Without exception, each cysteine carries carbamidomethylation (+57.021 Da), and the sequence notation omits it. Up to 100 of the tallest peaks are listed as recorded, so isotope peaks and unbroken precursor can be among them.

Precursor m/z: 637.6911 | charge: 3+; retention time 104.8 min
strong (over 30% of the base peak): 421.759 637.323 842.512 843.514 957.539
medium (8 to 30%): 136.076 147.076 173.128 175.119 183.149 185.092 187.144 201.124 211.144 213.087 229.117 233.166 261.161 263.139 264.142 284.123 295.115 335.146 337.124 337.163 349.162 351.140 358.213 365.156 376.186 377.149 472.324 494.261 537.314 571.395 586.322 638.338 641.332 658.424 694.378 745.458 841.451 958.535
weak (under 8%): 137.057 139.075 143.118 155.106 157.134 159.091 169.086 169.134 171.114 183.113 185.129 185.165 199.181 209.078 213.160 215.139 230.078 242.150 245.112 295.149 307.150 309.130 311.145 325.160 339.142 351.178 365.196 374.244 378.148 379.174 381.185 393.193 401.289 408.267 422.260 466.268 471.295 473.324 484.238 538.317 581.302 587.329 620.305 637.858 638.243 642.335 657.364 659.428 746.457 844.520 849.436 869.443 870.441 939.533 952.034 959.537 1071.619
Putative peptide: LSPDAPIFIDPSSVAILR, 0.99
Modifications: none
Elemental formula: C88H143N21O26
Precursor error: +0.1 ppm
Share of listed intensity explained: 48%
Protein's organism: Giardia intestinalis
Neutral mass: 1910.051 Da
Peak annotations: {"175.119": "y1+", "401.289": "y3+", "472.324": "y4+", "571.395": "y5+", "658.424": "y6+", "745.458": "y7+", "842.512": "y8+", "421.759": "y8++", "957.539": "y9+", "201.124": "b2+", "484.238": "b5+", "694.378": "b7+", "841.451": "b8+", "939.533": "y9-H2O+", "183.113": "b2-H2O+", "173.128": "a2+", "284.123": "int. PDA", "358.213": "int. PIF", "374.244": "int. IFI", "376.186": "int. FID", "471.295": "int. PIFI", "494.261": "int. PDAPI", "586.322": "int. PIFID", "641.332": "int. PDAPIF", "422.260": "y8++ isotope", "473.324": "y4+ isotope", "587.329": "int. PIFID isotope", "642.335": "int. PDAPIF isotope", "659.428": "y6+ isotope", "746.457": "y7+ isotope", "843.514": "y8+ isotope", "844.520": "y8+ 2nd isotope", "958.535": "y9+ isotope", "959.537": "y9+ 2nd isotope"}

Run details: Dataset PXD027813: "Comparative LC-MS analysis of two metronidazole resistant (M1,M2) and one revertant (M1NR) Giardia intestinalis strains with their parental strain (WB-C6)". The sample is from Giardia lamblia ATCC 50803. Proteomic comparison of two UV-mutagenesis-derived, in vitro selected metronidazole-resistant Giardia intestinalis lines (M1, M2) and a spontaneous sensitive revertant (M1NR) with their parental line WB-C6, to find changes underlying metronidazole resistance. Four replicates per line were grown without metronidazole; M1 was also grown with 20 µM metronidazole. The sample: material: trophozoite cells; medium: TYI-S-33; strain: WB-C6; genotype: parental, metronidazole sensitive. The proteins were cleaved with trypsin. Fragment spectra were generated by HCD and measured on Q Exactive Plus.